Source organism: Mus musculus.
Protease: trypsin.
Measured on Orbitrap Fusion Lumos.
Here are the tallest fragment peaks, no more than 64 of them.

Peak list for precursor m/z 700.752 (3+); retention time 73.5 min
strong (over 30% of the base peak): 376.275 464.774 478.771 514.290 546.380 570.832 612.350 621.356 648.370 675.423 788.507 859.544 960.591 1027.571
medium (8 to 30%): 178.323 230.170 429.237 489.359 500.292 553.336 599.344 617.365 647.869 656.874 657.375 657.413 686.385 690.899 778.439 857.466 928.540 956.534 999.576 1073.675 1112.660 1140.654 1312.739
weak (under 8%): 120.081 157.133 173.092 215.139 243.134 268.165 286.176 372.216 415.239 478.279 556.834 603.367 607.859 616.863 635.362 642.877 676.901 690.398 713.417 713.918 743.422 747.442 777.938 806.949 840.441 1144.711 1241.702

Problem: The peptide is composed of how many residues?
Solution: 15 residues in total.

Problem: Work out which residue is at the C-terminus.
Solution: It is lysine (K).

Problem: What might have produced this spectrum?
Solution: [+229.1629]-REVENVAITALEGLK[+229.1629] [very high, 99%]

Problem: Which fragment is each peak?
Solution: b7++ at 514.290 | y3+ at 546.380 | y4+ at 675.423 | y1+ at 376.275 | b9-H2O++ at 612.350 | b8++ at 570.832 | y5+ at 788.507 | b7+ at 1027.571 | b9++ at 621.356 | y7+ at 960.591 | b6++ at 478.771 | b10-H2O++ isotope at 648.370 | y6+ at 859.544 | b5++ at 429.237 | cleaved tag at 230.170 | b10++ isotope at 657.375 | b10++ at 656.874 | b10-H2O++ at 647.869 | y2+ at 489.359 | b8+ at 1140.654 | b12++ isotope at 778.439 | b5+ at 857.466 | a8+ at 1112.660 | y4-H2O+ at 657.413 | y8+ at 1073.675 | b6+ at 956.534 | a7+ at 999.576 | a6+ at 928.540 | b10+ at 1312.739 | b11++ isotope at 713.918 | b12++ at 777.938 | b11++ at 713.417 | internal IT at 215.139 | internal TA at 173.092 | b5-NH3+ at 840.441 | b9+ at 1241.702 | internal AIT at 286.176 | b4+ at 743.422 | internal LE at 243.134 | b4++ at 372.216 | internal AIT-H2O at 268.165 | y9+ at 1144.711

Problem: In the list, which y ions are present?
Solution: y1, y2, y3, y4, y5, y6, y7, y8 and y9.

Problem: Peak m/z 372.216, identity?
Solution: The ion b4++ accounts for m/z 372.216: the first 4 residues (REVE), charge 2+.